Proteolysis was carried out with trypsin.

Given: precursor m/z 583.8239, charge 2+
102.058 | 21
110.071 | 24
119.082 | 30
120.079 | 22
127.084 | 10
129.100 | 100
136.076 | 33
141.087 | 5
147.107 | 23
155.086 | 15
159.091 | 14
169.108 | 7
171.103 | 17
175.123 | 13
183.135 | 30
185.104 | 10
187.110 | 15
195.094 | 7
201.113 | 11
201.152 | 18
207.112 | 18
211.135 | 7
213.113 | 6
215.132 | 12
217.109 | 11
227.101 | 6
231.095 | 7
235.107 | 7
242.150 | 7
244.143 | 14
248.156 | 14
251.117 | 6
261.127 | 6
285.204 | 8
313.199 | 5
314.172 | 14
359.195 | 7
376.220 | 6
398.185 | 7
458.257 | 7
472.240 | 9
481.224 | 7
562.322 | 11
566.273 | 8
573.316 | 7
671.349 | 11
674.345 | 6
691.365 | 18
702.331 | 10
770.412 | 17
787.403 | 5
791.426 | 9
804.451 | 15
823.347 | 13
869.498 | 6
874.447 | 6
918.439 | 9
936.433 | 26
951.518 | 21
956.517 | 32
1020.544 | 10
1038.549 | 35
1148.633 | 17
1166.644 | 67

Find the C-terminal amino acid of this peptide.
It is lysine (K).

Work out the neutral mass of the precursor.
1165.633 Da; that is (m/z − 1.00728) times 2.

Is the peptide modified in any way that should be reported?
Modifications to report: none.

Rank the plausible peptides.
KSFLESVQTK
Certainty: confident

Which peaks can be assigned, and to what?
m/z 1166.644: p
m/z 1038.549: y9
m/z 120.079: Imm-F
m/z 951.518: y8
m/z 691.365: y6
m/z 804.451: y7
m/z 562.322: y5
m/z 1020.544: b9
m/z 791.426: b7
m/z 458.257: y4-17
m/z 359.195: y3-17
m/z 376.220: y3
m/z 674.345: b6-18

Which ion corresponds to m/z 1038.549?
m/z 1038.549 = y9; the last 9 residues (SFLESVQTK), charge 1+.

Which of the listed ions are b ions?
b7 and b9.